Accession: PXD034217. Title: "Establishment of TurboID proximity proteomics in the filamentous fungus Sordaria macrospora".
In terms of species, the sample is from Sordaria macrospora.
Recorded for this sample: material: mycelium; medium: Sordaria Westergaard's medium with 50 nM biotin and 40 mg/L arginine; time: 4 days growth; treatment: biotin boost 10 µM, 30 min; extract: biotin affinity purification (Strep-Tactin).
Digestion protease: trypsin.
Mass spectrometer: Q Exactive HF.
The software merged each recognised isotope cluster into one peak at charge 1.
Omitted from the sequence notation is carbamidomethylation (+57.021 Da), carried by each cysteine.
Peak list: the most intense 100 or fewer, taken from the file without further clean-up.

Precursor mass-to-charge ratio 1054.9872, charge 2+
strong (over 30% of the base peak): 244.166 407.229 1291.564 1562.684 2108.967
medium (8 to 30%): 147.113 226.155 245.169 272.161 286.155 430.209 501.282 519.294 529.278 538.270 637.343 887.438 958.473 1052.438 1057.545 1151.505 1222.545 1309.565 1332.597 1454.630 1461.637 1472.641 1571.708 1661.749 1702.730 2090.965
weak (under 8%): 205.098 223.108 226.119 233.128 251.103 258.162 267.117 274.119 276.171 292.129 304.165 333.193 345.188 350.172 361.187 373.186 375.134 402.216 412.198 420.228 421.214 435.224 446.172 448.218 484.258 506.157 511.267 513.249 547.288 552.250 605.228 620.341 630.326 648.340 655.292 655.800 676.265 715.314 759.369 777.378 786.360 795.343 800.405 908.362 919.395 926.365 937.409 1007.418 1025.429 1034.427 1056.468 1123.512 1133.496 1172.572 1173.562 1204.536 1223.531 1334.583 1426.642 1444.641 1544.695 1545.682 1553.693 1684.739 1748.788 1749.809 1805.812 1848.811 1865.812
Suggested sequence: [+27.9949]-KFGSVTECDVASYVMYPK
Certainty: likely, 80%
Lower-ranked matches: anything else (long shot, 20%)
Fragment ions: 147.113 is y1 | 205.098 is internal-FG | 223.108 is internal-SY-CO | 226.155 is y2-H2O | 244.166 is y2 | 245.169 is y2 M+1 | 251.103 is internal-SY | 274.119 is internal-FGS-H2O | 276.171 is a2 | 286.155 is b2-H2O | 292.129 is internal-FGS | 304.165 is b2 | 333.193 is a3 | 350.172 is internal-SYV | 361.187 is b3 | 375.134 is internal-CDV | 407.229 is y3 | 420.228 is a4 | 430.209 is b4-H2O | 446.172 is internal-CDVA | 448.218 is b4 | 506.157 is internal-TECD | 519.294 is a5 | 529.278 is y9²⁺ | 538.270 is y4 | 547.288 is b5 | 620.341 is a6 | 630.326 is b6-H2O | 637.343 is y5 | 648.340 is b6 | 655.292 is b12²⁺ | 759.369 is b7-H2O | 777.378 is b7 | 786.360 is b14²⁺ | 800.405 is y6 | 887.438 is y7 | 919.395 is b8-H2O | 937.409 is b8 | 958.473 is y8 | 1034.427 is b9-H2O | 1052.438 is b9 | 1057.545 is y9 | 1123.512 is a10 | 1133.496 is b10-H2O | 1151.505 is b10 | 1172.572 is y10 | 1204.536 is b11-H2O | 1222.545 is b11 | 1291.564 is b12-H2O | 1309.565 is b12 | 1332.597 is y11 | 1444.641 is a13 | 1454.630 is b13-H2O | 1461.637 is y12 | 1472.641 is b13 | 1544.695 is y13-H2O | 1553.693 is b14-H2O | 1562.684 is y13 | 1571.708 is b14 | 1661.749 is y14 | 1684.739 is b15-H2O | 1702.730 is b15 | 1748.788 is y15 | 1805.812 is y16 | 1865.812 is b16 | 2108.967 is precursor